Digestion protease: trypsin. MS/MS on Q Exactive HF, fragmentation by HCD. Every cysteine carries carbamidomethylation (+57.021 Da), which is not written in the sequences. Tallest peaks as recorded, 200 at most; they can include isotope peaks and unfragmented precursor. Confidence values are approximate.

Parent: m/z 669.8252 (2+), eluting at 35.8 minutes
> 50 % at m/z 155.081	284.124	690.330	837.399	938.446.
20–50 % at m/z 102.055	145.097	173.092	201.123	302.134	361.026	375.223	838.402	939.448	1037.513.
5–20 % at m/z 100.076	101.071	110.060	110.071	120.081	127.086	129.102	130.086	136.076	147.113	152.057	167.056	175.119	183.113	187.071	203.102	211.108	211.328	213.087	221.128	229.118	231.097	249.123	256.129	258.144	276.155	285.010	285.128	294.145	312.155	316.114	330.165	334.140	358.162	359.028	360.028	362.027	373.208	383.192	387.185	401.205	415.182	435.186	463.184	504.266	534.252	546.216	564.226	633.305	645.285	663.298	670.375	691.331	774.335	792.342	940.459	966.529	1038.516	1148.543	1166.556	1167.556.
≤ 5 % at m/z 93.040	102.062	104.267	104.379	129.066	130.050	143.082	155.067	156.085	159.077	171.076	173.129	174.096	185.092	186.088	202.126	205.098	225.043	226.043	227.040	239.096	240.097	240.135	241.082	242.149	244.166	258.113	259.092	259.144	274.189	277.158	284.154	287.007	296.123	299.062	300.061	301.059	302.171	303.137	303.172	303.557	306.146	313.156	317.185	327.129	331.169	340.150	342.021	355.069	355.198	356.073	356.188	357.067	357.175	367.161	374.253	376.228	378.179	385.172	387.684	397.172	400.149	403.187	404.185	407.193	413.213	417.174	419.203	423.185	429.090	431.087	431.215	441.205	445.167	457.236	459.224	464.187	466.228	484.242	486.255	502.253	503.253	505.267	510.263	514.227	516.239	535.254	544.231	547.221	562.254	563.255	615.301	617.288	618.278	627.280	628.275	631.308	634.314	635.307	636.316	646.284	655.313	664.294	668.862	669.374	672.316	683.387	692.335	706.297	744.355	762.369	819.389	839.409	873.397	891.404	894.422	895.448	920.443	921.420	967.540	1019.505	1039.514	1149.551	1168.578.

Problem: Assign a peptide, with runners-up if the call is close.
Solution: ATEVTFGEEVEK (confidence 0.99)

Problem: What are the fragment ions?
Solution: immonium E 102.055; immonium F 120.081; y1-H2O 129.102; y1-NH3 130.086; a2 145.097; y1 147.113; b2-H2O 155.081; b2-H2O isotope 156.085; internal GE-CO 159.077; b2 173.092; internal VT-CO 173.129; b2 isotope 174.096; internal VT-H2O 183.113; internal GE 187.071; internal VT 201.123; internal VT isotope 202.126; internal TE-CO 203.102; internal FG 205.098; internal EV-H2O 211.108; internal TE-H2O 213.087; internal TF-CO 221.128; internal EV 229.118; internal TE 231.097; internal EE-H2O 241.082; internal TF 249.123; y2-H2O 258.144; internal EE 259.092; y2 276.155; y2 isotope 277.158; b3-H2O 284.124; b3-H2O isotope 285.128; b3 302.134; b3 isotope 303.137; internal TFG 306.146; internal TEV-H2O 312.155; internal TEV-H2O isotope 313.156; internal GEE 316.114; internal TEV 330.165; internal TEV isotope 331.169; internal FGE 334.140; internal EEV-H2O 340.150; internal EEV 358.162; a4 373.208; y3 375.223; y3 isotope 376.228; b4-H2O 383.192; b4 401.205; internal GEEV 415.182; y7++ 419.203; internal TEVT 431.215; internal TFGE 435.186; internal FGEE 463.184; internal FGEE isotope 464.187; b5-H2O 484.242; y4-H2O 486.255; b5 502.253; b5 isotope 503.253; y4 504.266; y4 isotope 505.267; y5-H2O 615.301; b6-H2O 631.308; y5 633.305; y5 isotope 634.314; y6-H2O 672.316; y6 690.330; y6 isotope 691.331; y6 2nd isotope 692.335; y7-H2O 819.389; y7 837.399; y7 isotope 838.402; y7 2nd isotope 839.409; y8-H2O 920.443; y8-NH3 921.420; y8 938.446; y8 isotope 939.448; y8 2nd isotope 940.459; y9-H2O 1019.505; y9 1037.513; y9 isotope 1038.516; y9 2nd isotope 1039.514; y10-H2O 1148.543; y10-H2O isotope 1149.551; y10 1166.556; y10 isotope 1167.556

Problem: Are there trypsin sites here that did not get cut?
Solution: No missed cleavages.

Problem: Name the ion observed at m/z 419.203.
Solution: The signal at m/z 419.203 corresponds to y7++, namely the last 7 residues (FGEEVEK), charge 2+.

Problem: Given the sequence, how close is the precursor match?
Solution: Theoretical m/z 669.8248; mass error +0.6 ppm.